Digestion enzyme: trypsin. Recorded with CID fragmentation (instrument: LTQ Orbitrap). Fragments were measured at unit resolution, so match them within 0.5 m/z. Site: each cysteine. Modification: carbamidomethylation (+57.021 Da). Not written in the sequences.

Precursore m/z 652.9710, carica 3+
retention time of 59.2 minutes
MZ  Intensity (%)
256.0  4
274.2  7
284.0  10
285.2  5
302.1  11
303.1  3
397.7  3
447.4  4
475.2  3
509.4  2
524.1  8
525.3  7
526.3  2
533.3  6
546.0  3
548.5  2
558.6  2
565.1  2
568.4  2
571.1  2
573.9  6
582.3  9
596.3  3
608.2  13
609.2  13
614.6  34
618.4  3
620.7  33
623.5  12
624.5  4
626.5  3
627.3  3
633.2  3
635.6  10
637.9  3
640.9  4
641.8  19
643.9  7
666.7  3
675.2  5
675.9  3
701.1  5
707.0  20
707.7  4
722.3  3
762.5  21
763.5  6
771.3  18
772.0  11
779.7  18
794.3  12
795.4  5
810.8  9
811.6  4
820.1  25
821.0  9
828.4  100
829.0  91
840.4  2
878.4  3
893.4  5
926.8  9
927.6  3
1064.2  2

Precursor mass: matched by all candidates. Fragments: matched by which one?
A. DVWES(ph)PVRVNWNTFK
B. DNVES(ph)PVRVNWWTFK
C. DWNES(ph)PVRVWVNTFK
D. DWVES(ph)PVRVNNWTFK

C: DWNES(ph)PVRVWVNTFK.

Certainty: very strong, 99%
Fragment assignments: 284.0 b2-18, 302.1 b2, 533.3 b9-98^2+, 582.3 b9^2+, 608.2 y5, 614.6 y14^3+, 620.7 parent-98^3+, 623.5 y10^2+, 626.5 b10-98^2+, 675.2 b10^2+, 707.0 y11^2+, 722.3 y12-98^2+, 762.5 y12-18^2+, 771.3 y12^2+, 779.7 y13-98^2+, 794.3 y6, 795.4 y6 isotope, 828.4 y13^2+, 893.4 y7, 1064.2 b8